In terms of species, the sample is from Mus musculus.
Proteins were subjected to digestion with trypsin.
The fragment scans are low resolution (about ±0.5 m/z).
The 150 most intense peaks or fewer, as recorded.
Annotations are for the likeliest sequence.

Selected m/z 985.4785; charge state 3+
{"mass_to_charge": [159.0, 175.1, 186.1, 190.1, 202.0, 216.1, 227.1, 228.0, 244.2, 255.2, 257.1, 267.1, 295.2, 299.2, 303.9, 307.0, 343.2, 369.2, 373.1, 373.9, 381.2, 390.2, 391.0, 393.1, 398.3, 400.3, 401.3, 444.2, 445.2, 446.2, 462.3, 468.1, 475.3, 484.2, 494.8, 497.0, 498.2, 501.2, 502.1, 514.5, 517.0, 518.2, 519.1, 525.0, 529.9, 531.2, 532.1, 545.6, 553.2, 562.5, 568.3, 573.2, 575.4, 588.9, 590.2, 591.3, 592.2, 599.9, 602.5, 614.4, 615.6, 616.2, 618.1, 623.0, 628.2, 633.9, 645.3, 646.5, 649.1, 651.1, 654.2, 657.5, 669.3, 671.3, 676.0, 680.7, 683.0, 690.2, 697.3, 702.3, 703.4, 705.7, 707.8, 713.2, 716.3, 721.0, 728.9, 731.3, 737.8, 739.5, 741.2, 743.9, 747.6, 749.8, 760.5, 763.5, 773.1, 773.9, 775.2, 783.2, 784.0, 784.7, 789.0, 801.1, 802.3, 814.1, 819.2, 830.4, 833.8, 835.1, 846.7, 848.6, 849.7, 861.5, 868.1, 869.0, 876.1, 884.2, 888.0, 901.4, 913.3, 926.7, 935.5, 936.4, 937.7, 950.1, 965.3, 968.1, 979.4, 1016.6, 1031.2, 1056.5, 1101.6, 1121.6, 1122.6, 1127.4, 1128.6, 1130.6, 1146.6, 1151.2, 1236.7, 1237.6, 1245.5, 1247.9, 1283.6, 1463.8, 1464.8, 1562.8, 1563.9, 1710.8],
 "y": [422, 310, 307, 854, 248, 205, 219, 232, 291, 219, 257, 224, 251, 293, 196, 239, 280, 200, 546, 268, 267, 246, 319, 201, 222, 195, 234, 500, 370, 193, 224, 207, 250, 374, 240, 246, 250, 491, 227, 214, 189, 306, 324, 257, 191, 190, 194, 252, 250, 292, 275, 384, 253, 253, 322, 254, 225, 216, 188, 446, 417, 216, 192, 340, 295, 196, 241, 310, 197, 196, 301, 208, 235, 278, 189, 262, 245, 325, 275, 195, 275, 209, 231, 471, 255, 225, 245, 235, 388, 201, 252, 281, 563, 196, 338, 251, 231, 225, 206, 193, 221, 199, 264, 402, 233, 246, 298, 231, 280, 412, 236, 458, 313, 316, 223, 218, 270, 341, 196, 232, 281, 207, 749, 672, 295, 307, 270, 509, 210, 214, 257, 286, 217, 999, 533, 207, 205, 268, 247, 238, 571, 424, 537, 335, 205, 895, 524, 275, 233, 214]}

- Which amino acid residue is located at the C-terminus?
  Arginine (R)

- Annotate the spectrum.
  159.0	immonium W
175.1	y(1)
190.1	b(1)
444.2	b(4)-H2O
462.3	b(4)
501.2	b(5)-H2O
518.2	y(4)
590.2	b(6)
646.5	y(5)
747.6	y(6)
775.2	b(15)++
848.6	y(7)
849.7	y(7) M+1
935.5	y(8)
1121.6	y(9)
1122.6	y(9) M+1
1236.7	y(10)
1237.6	y(10) M+1
1245.5	b(12)
1283.6	b(24)++
1463.8	y(13)
1464.8	y(13) M+1
1562.8	y(14)
1563.9	y(14) M+1

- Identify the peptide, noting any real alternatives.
  [Acetyl]-M[Oxidation]NSAGADEIGKLFVGGLDWSTTQETLR, probability 99%

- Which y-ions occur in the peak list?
  y1, y4, y5, y6, y7, y8, y9, y10, y13 and y14.

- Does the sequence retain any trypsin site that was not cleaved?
  Yes; the enzyme missed 1, after K11.

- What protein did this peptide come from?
  DAZ-associated protein 1 (Dazap1, Q9JII5), residues 1 to 27.